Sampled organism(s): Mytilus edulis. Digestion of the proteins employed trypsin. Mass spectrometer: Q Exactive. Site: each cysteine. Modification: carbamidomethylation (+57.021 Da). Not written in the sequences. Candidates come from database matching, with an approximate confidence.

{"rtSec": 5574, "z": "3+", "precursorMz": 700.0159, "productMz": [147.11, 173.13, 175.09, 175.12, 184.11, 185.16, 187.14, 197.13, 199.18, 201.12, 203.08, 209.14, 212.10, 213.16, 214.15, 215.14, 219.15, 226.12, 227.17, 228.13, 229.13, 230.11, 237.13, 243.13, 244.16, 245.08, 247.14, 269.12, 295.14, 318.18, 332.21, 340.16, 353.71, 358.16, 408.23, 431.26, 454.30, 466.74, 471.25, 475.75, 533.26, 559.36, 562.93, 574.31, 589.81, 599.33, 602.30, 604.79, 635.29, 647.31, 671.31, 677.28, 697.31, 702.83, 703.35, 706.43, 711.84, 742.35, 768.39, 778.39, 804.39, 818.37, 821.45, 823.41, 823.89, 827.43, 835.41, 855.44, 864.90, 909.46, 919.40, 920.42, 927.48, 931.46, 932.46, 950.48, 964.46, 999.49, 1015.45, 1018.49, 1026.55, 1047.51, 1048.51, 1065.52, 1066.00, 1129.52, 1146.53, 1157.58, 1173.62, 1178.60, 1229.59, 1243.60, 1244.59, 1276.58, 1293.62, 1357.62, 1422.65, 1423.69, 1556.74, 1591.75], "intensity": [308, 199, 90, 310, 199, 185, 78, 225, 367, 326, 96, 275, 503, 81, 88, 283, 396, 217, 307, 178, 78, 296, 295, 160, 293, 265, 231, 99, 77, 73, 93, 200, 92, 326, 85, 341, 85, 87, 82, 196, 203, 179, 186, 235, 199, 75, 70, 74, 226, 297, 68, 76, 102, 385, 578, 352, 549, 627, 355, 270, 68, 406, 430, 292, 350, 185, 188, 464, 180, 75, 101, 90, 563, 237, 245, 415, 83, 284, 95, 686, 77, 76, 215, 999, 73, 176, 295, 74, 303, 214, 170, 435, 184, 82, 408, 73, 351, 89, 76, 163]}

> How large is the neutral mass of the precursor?
(m/z − 1.00728) × 3 = 2097.026 Da.

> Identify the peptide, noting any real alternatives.
HVINYDLPQSIDEYVHR - 0.99

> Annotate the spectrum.
y1 = 175.12; a2 = 209.14; b2 = 237.13; b3-H2O = 332.21; y4 = 574.31; y5 = 703.35; b6 = 742.35; y6 = 818.37; a7 = 827.43; b7 = 855.44; y7 = 931.46; y7 isotope = 932.46; y8 = 1018.49; y9-NH3 = 1129.52; y10 = 1243.60

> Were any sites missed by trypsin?
No missed sites.

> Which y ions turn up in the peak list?
y1, y4, y5, y6, y7, y8 and y10.